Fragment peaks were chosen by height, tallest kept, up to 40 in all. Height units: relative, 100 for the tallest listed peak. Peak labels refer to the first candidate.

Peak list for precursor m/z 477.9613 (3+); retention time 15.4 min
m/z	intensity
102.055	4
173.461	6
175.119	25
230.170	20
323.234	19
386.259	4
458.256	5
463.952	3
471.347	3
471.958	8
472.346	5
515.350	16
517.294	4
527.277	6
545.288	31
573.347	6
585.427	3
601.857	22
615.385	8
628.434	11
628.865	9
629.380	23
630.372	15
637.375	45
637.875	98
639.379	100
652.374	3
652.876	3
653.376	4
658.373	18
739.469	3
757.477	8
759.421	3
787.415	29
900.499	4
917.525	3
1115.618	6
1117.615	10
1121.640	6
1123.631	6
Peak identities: 102.055 immonium E, 175.119 y1, 230.170 cleaved tag, 323.234 y3 2+, 471.958 precursor-H2O 3+, 515.350 y2-NH3, 517.294 a2, 527.277 b2-H2O, 545.288 b2, 628.434 y3-NH3, 629.380 b6 2+, 658.373 b3, 757.477 y4-NH3, 759.421 a4, 787.415 b4, 900.499 b5
Call: [TMT6plex]-WELELK[TMT6plex]R 0.99
Chemical formula: C61[13C]8H112N14[15N]2O16 | Calculated mass: 1430.8651 Da | Mass error: -2.1 ppm | Share of listed intensity explained: 38% | Bonds covered: 5 of 6 | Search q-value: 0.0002 | Protein match: E1A-binding protein p400 (EP400, Q96L91) | Protein positions: 1155-1161

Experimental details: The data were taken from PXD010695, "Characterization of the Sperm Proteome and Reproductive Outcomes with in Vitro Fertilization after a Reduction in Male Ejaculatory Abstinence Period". Sampled organism(s): Homo sapiens. Proteolytic enzyme: trypsin. Which instrument and fragmentation? Orbitrap Fusion and HCD.